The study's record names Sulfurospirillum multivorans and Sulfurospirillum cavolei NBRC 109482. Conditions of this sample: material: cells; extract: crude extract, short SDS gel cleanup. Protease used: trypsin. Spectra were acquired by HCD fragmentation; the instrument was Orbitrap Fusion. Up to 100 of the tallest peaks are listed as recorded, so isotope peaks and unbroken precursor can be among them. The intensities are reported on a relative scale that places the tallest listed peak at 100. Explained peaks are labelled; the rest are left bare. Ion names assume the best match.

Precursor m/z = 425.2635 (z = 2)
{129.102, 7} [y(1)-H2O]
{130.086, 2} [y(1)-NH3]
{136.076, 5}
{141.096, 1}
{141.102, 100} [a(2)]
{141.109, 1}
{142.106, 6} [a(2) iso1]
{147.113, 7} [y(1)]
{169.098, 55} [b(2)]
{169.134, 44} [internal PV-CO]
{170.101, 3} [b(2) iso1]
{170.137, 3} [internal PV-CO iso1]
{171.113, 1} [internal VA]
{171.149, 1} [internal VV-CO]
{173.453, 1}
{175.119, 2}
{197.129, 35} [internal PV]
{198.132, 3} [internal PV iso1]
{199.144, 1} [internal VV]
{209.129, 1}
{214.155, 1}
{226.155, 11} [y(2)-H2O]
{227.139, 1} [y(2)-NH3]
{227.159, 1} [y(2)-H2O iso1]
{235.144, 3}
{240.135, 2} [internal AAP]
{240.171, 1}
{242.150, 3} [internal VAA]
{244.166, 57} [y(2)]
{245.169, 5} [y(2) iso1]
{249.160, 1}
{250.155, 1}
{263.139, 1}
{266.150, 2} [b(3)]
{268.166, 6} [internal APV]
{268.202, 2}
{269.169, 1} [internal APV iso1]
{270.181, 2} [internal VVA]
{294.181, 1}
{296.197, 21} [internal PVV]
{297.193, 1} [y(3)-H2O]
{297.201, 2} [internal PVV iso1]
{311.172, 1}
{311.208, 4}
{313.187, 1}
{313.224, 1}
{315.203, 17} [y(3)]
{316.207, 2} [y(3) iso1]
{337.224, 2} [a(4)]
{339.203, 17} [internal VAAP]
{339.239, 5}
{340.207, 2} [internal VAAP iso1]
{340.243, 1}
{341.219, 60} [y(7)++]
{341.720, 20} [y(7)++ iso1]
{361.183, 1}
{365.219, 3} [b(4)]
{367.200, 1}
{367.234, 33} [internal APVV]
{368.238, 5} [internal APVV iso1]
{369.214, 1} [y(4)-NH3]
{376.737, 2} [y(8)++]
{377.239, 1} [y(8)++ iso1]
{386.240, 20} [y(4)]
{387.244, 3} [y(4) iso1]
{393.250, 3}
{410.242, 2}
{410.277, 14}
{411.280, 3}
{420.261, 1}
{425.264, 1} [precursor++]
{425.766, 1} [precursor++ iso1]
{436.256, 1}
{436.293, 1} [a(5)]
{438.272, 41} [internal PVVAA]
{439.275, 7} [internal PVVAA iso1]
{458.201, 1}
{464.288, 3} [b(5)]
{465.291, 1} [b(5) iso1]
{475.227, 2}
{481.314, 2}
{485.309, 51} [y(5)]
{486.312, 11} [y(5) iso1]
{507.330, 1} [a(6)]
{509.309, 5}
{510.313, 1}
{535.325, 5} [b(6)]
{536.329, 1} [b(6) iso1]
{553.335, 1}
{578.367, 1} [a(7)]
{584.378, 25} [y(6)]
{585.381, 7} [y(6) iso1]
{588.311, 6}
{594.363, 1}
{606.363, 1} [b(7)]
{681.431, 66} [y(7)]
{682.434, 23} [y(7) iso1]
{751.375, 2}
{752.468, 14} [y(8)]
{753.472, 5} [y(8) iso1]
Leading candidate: PAPVVAAPK [near certain, 99%]
Chemical formula: C40H68N10O10; Protein match: Outer membrane peptidoglycan-binding protein (SMUL_2633, A0AA86ANZ5); Protein positions: 188-196; Protein's organism: Sulfurospirillum multivorans